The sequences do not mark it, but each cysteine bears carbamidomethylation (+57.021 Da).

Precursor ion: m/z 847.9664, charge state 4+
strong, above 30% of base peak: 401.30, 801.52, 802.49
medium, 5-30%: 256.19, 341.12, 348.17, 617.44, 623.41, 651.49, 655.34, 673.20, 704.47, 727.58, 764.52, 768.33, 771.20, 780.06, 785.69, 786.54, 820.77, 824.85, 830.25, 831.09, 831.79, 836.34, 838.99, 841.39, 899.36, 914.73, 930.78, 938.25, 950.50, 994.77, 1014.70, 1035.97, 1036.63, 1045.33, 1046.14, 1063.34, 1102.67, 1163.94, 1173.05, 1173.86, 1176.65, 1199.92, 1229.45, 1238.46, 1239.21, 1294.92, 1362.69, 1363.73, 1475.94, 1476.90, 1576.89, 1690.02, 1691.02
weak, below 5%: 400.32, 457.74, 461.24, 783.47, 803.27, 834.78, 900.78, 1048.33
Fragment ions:
m/z 348.17: y(4)
m/z 401.30: y(9)^2
m/z 461.24: y(5)
m/z 617.44: y(7)
m/z 673.20: b(12)-H2O^2
m/z 704.47: y(8)
m/z 783.47: y(9)-H2O
m/z 801.52: y(9)
m/z 802.49: y(9)+i
m/z 914.73: y(10)
m/z 994.77: b(18)^2
m/z 1035.97: b(19)-H2O^2
m/z 1045.33: b(19)^2
m/z 1102.67: y(12)
m/z 1173.05: b(22)^2
m/z 1176.65: b(10)
m/z 1229.45: b(23)-H2O^2
m/z 1238.46: b(23)^2
m/z 1294.92: b(24)^2
m/z 1362.69: b(12)
m/z 1363.73: b(12)+i
m/z 1475.94: b(13)
m/z 1476.90: b(13)+i
m/z 1576.89: b(14)
m/z 1690.02: b(15)
m/z 1691.02: b(15)+i
Match: VFSVLREESESVLTLKGLTPTGMLPSGVLSGGK (0.99)
Formula: C150H254N38O48S
Theoretical neutral mass: 3387.8323 Da
Precursor error: +1.2 ppm
Share of listed intensity explained: 61%
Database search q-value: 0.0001
Protein match: Protein phosphatase 3 catalytic subunit alpha (Ppp3ca, P63328)
Taxon: Mus musculus
Measured neutral mass: 3387.836 Da

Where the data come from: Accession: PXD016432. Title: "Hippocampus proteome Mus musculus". The biological material was derived from Mus musculus. Proteins were subjected to digestion with trypsin. MS instrument: Orbitrap Fusion ETD | fragmentation: HCD. Fragment masses are of low resolution, good to about 0.5 m/z.